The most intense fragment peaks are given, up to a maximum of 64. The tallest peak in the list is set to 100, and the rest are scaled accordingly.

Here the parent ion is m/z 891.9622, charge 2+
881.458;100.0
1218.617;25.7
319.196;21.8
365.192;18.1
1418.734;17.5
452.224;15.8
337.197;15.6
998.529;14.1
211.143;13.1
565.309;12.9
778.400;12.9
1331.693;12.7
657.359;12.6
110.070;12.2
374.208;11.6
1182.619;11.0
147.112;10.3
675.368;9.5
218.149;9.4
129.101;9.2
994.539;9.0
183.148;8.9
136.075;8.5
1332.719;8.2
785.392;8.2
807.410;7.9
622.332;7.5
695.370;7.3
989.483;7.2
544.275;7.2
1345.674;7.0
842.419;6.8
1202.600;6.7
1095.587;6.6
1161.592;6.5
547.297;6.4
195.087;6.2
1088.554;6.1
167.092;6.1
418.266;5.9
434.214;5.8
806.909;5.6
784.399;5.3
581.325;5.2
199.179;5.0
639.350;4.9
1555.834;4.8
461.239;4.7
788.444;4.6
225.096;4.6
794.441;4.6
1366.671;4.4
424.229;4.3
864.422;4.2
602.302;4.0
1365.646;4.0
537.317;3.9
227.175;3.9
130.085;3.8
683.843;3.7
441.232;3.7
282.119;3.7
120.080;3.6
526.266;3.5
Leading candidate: VAGHSLGYGFVNYVTAK - very strong
Molecular formula: C83H123N21O23
Calculated mass: 1781.9101 Da
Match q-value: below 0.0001
Source protein: ELAV-like protein 1 (ELAVL1, Q15717)
Location: 56-72
Organism: Homo sapiens
Order not shown by the fragments: V1-A2
Labelled peaks:
| m/z | ion |
|---|---|
| 1218.62 | y11 |
| 319.20 | y3 |
| 365.19 | b4 |
| 1418.73 | y13 |
| 452.22 | b5 |
| 337.20 | a4 |
| 998.53 | y9 |
| 565.31 | b6 |
| 778.40 | y14++ |
| 1331.69 | y12 |
| 110.07 | imm H |
| 147.11 | y1 |
| 218.15 | y2 |
| 129.10 | y1-H2O |
| 136.08 | imm Y |
| 785.39 | b8 |
| 807.41 | y15++ isotope |
| 622.33 | b7 |
| 695.37 | y6 |
| 989.48 | b10 |
| 842.42 | b9 |
| 1202.60 | b12 |
| 1161.59 | y10 |
| 547.30 | b6-H2O |
| 195.09 | int(GH) |
| 1088.55 | b11 |
| 167.09 | int(GH-CO) |
| 418.27 | y4 |
| 434.21 | b5-H2O |
| 806.91 | y15++ |
| 581.33 | y5 |
| 225.10 | int(HS) |
| 794.44 | y7 |
| 424.23 | a5 |
| 1365.65 | b13 |
| 537.32 | a6 |
| 130.09 | y1-NH3 |
| 282.12 | int(GHS) |
| 120.08 | imm F |

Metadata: This one is from Homo sapiens. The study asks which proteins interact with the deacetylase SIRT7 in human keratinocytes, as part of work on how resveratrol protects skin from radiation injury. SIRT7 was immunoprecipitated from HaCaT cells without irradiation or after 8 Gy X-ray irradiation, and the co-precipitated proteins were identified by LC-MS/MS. SIRT7 (or control IgG) co-immunoprecipitation with crosslinked protein A/G magnetic beads; SDS-PAGE, Coomassie staining, in-gel trypsin digestion, ZipTip C18 cleanup; Orbitrap Fusion LC-MS/MS, Proteome Discoverer search. Recorded for this sample: strain: HaCaT; material: keratinocyte cell lysate; medium: DMEM with 10% fetal bovine serum. The digestion used trypsin. Setup: Orbitrap Fusion, HCD.